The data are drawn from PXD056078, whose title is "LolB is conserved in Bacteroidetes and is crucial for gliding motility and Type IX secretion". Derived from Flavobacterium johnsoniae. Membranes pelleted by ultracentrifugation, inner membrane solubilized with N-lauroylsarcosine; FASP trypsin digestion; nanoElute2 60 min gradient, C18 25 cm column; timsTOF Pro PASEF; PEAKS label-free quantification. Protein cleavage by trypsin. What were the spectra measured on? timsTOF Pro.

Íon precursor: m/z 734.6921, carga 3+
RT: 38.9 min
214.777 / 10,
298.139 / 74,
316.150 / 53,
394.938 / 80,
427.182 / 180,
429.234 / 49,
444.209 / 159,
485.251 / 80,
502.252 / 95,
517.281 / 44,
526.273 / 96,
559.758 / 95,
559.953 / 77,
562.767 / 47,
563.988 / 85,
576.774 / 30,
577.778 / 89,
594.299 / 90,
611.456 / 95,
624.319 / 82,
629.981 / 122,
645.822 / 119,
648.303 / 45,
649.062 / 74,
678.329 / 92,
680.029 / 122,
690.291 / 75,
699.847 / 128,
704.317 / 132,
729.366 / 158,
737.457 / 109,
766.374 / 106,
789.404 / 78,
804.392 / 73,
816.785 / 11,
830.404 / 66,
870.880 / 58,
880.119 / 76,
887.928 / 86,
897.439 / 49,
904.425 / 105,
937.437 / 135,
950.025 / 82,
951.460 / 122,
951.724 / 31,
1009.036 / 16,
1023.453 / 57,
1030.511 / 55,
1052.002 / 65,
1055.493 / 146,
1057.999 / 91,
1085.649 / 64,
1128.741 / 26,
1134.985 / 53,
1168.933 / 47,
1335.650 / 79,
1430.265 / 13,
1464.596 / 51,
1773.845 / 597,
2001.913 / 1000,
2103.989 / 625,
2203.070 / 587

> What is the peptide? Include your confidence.
VTDINELETHVFVGTEENR - firm, 99%

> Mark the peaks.
m/z 298.139: b3-H2O
m/z 316.150: b3
m/z 429.234: b4
m/z 444.209: int. TDIN
m/z 485.251: int. THVF
m/z 576.774: b10(2+)
m/z 594.299: y10(2+)
m/z 648.303: y5
m/z 699.847: b12(2+)
m/z 804.392: y7
m/z 830.404: y14(2+)
m/z 951.460: y8
m/z 1052.002: y18(2+)
m/z 1773.845: y15
m/z 2001.913: y17